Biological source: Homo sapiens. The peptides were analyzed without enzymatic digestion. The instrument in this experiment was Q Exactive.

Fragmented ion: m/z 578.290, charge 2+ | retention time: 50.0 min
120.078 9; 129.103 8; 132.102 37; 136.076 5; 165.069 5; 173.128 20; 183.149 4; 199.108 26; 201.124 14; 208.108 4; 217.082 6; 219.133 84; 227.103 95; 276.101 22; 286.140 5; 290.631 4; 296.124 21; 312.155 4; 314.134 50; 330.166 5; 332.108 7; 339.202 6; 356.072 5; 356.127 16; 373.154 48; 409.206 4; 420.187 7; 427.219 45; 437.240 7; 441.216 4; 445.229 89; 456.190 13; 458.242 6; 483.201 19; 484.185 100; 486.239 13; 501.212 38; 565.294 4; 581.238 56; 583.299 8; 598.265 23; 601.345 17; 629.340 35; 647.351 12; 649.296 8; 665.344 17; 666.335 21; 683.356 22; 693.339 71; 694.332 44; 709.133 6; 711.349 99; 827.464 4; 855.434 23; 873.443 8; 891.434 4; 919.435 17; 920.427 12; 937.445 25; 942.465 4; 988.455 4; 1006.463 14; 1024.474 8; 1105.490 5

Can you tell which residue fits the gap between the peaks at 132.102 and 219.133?
That is a gap of 87.031, so it matches serine (S) (residue mass 87.032).

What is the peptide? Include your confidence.
QPM[+15.9949]QPLPESL
Reliability: high, 99%
Competing matches: none in contention

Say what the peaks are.
132.102 y1+, 219.133 y2+, 445.229 y4+, 373.154 b3+, 501.212 b4+, 598.265 b5+, 711.349 b6+, 937.445 b8+, 1024.474 b9+, 201.124 y2-H2O+, 330.166 y3-H2O+, 427.219 y4-H2O+, 208.108 b2-H2O+, 356.127 b3-NH3+, 483.201 b4-H2O+, 484.185 b4-NH3+, 581.238 b5-NH3+, 647.351 b6-CH4SO+, 693.339 b6-H2O+, 873.443 b8-CH4SO+, 919.435 b8-H2O+, 1006.463 b9-H2O+, 683.356 a6+, 199.108 internal PE-CO, 217.082 internal ES, 227.103 internal PE, 276.101 internal M[+15.9949]Q, 296.124 internal PES-H2O, 314.134 internal PES, 339.202 internal QPL, 437.240 internal PLPE, 486.239 internal M[+15.9949]QPL

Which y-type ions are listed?
y1, y2 and y4.

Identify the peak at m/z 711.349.
You are looking at b6+ at m/z 711.349, which corresponds to the first 6 residues (QPMQPL), charge 1+.

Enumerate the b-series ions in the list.
b3, b4, b5, b6, b8 and b9.

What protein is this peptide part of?
Zinc finger protein PLAGL1 (PLAGL1, Q9UM63), residues 273 to 282.